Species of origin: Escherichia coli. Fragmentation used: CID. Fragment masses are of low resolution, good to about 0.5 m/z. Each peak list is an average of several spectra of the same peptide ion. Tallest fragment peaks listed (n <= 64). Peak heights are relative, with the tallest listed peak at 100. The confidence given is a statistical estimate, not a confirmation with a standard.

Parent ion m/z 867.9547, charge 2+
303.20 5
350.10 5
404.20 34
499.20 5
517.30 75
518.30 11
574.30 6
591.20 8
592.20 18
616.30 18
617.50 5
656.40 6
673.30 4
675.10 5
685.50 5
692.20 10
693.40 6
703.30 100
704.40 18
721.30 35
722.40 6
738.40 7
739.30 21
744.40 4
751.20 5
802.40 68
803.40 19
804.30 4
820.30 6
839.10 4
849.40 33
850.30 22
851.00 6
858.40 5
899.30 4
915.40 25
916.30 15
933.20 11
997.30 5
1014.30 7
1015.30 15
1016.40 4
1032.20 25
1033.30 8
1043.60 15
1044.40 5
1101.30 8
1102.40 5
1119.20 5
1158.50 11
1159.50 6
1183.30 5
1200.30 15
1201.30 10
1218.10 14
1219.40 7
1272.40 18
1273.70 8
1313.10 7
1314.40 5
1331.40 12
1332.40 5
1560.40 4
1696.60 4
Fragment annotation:
303.20  y2
404.20  y3
517.30  y4
616.30  y5
703.30  y6
802.40  y7
915.40  y8
1043.60  y9
1158.50  y10
1272.40  y11
350.10  b3
692.20  b6
820.30  b7
933.20  b8
1032.20  b9
1331.40  b12
499.20  y4-H2O
675.10  b6-NH3
1014.30  b9-H2O
1015.30  b9-NH3
1101.30  b10-H2O
1200.30  b11-H2O
1314.40  b12-NH3
518.30  y4 iso1
704.40  y6 iso1
803.40  y7 iso1
1016.40  b9-NH3 iso1
1033.30  b9 iso1
1044.40  y9 iso1
1159.50  y10 iso1
1201.30  b11-H2O iso1
1332.40  b12 iso1
Ranking:
* YADLNDQIVSVLTQR [99%]
Modifications: none | Calculated mass: 1733.8948 Da | Protein match: Uncharacterized protein GfcC (gfcC, P75883) | Order not shown by the fragments: Y1-D3, Q14-R15